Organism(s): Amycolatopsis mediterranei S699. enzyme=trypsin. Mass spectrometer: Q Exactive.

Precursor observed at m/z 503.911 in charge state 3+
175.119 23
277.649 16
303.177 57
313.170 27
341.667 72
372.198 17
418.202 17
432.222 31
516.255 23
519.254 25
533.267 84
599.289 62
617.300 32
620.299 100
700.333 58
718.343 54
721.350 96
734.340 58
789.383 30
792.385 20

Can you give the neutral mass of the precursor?
The value is 1508.711 Da, the product of (m/z − 1.00728) and 3.

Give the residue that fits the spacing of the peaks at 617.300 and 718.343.
Observed difference: 101.043. Matching residue: threonine (T). Residue mass: 101.048.

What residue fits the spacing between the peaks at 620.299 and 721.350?
The gap equals 101.051 and corresponds to threonine (T), which has a residue mass of 101.048.

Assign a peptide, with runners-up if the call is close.
RSGASGTTATSTEAGR, 99%

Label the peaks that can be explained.
175.119 (y1), 303.177 (y3), 372.198 (b4), 432.222 (y4), 516.255 (b6), 533.267 (y5), 599.289 (b7-H2O), 617.300 (b7), 620.299 (y6), 700.333 (b8-H2O), 718.343 (b8), 721.350 (y7), 789.383 (b9), 792.385 (y8)

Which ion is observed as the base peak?
The peak at m/z 620.299 comes from y6, that is, the last 6 residues (STEAGR), charge 1+.

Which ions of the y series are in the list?
y1, y3, y4, y5, y6, y7 and y8.

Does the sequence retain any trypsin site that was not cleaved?
n = 1; after R1.